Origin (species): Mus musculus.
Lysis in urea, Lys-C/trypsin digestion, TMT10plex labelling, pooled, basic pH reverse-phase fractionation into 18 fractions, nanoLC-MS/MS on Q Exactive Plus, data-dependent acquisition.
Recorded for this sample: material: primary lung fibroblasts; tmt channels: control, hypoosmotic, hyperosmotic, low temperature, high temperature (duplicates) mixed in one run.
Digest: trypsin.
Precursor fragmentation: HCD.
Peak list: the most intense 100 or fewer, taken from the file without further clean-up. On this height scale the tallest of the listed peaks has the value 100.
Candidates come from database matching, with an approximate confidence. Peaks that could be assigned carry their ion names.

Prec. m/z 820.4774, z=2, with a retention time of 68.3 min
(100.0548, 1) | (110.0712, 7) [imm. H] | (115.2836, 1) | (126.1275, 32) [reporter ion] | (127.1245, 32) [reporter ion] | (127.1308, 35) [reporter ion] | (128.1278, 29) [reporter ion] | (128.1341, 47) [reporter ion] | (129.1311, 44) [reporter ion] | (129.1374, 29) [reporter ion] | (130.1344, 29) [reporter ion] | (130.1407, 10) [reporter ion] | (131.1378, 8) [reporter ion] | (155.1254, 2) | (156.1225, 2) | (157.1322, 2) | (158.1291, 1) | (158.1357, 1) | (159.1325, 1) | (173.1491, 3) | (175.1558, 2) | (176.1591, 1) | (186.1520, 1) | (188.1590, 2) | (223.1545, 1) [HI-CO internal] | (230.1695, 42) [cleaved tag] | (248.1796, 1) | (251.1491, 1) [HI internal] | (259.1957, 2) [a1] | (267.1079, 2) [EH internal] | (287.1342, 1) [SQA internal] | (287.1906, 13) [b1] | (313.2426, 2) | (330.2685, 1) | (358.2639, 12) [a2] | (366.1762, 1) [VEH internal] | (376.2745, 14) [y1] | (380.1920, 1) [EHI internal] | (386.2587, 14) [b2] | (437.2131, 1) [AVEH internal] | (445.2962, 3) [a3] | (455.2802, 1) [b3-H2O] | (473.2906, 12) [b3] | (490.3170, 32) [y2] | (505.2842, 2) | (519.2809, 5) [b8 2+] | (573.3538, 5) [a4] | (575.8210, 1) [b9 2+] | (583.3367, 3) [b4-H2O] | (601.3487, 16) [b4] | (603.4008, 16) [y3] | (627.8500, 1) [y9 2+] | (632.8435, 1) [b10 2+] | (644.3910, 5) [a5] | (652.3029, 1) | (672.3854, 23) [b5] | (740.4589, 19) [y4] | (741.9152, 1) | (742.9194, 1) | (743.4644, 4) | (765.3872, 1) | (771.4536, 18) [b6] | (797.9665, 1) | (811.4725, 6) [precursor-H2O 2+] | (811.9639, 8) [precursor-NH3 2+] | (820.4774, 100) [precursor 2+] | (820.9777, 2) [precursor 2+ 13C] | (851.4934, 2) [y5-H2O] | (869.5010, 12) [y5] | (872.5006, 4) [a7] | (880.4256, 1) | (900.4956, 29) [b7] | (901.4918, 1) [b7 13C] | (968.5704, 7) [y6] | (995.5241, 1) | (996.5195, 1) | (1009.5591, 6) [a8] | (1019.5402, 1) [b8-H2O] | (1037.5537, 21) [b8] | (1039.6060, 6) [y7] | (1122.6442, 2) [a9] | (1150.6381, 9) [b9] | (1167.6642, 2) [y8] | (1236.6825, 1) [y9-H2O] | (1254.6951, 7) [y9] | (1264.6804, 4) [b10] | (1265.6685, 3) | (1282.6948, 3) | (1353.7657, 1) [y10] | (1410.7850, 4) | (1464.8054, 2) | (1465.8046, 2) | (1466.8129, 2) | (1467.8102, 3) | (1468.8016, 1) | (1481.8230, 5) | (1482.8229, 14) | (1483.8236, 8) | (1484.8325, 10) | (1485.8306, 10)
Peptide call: [TMT6plex]-GVSQAVEHINK[TMT6plex], probability 99%
Mods: a TMT 6/10/11-plex tag on the N-terminus and a TMT 6/10/11-plex tag on K11
Calculated mass: 1638.9459 Da
Precursor error: -3.4 ppm
Share of listed intensity explained: 88%
Bond coverage: 10 of 10
Residues whose order the peaks leave open: none